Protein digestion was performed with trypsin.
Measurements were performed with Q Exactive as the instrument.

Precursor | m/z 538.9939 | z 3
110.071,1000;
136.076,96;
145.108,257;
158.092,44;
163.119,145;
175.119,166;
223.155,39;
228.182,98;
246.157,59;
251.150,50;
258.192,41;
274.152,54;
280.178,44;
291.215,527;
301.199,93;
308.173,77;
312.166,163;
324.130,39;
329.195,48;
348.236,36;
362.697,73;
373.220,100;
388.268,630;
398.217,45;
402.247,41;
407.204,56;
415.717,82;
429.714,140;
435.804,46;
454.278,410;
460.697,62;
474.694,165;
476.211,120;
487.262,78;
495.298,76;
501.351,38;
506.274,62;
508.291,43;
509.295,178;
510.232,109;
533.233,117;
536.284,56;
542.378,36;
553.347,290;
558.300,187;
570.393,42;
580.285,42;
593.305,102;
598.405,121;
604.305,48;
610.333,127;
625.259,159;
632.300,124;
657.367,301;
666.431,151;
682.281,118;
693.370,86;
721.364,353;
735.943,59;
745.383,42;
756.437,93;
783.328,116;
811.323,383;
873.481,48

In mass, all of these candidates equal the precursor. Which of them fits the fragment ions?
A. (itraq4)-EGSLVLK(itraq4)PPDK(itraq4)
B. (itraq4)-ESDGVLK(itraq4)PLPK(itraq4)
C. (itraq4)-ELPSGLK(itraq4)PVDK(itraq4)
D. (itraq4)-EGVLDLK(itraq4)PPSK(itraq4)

Option B: (itraq4)-ESDGVLK(itraq4)PLPK(itraq4).

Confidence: 90%
Ions assigned:
tag ion 145.108
a1 246.157
b1 274.152
y1 291.215
y2 388.268
y5^2+ 435.804
b3 476.211
y3 501.351
b7^2+ 509.295
b4 533.233
internal GVLK(itraq4) 542.378
y8^2+ 570.393
y4 598.405
a5 604.305
b5 632.300
b6 745.383